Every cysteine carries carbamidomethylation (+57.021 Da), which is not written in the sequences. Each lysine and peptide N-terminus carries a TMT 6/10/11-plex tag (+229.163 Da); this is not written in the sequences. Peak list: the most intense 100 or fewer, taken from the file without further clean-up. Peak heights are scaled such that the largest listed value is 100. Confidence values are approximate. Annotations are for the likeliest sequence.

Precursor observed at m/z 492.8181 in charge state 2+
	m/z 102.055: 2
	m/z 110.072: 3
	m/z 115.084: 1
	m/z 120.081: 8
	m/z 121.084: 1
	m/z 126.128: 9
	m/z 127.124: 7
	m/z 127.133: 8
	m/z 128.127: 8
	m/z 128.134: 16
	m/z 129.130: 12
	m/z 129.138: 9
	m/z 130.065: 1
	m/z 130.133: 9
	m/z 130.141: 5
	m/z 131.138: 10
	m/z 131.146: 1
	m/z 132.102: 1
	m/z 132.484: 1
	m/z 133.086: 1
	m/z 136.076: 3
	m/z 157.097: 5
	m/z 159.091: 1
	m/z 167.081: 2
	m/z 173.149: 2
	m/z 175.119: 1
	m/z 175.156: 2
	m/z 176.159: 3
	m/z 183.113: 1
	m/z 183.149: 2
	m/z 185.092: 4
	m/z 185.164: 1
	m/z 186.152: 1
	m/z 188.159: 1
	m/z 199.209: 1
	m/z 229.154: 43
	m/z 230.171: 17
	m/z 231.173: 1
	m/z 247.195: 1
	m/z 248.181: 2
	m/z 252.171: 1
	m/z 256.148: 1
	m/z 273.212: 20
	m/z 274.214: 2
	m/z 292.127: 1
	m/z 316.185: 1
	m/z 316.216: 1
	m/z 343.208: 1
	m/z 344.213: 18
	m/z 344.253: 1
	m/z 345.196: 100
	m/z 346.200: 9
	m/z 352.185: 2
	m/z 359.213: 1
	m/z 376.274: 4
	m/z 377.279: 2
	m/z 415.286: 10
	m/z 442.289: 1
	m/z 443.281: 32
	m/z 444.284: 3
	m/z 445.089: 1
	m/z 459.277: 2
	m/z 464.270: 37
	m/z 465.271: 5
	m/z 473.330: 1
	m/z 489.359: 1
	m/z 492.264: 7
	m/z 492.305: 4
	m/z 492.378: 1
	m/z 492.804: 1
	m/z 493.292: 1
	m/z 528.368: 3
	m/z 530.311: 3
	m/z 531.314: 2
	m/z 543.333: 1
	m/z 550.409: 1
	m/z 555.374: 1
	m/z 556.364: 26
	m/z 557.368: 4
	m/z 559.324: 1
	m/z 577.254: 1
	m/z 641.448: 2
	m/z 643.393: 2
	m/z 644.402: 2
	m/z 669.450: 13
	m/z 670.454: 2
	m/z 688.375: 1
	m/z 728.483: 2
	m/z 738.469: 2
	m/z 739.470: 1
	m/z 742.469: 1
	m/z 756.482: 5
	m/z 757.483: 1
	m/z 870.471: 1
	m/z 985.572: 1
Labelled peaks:
  126.13 reporter
  127.12 reporter
  127.13 reporter
  128.13 reporter
  128.13 reporter
  129.13 reporter
  129.14 reporter
  130.13 reporter
  130.14 reporter
  131.14 reporter
  131.15 reporter
  132.10 y1
  229.15 y2
  230.17 tag ion
  231.17 tag ion iso1
  316.19 y3
  316.22 a1
  344.21 b1
  415.29 a2
  443.28 b2
  444.28 b2 iso1
  528.37 a3
  556.36 b3
  557.37 b3 iso1
  641.45 a4
  669.45 b4
  670.45 b4 iso1
  728.48 a5
  738.47 b5-H2O
  739.47 b5-H2O iso1
  756.48 b5
  757.48 b5 iso1
Best match: NVILSPL, tentative; NVLLSPL, tentative

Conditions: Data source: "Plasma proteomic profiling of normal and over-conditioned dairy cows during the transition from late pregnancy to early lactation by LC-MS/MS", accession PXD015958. The biological material was derived from Bos taurus. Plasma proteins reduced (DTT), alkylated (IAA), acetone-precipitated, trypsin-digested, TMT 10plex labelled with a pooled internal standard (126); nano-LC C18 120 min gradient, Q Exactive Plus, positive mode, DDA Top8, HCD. The sample: strain: Holstein; material: blood plasma. Cleavage enzyme: trypsin. MS/MS acquired on Q Exactive Plus.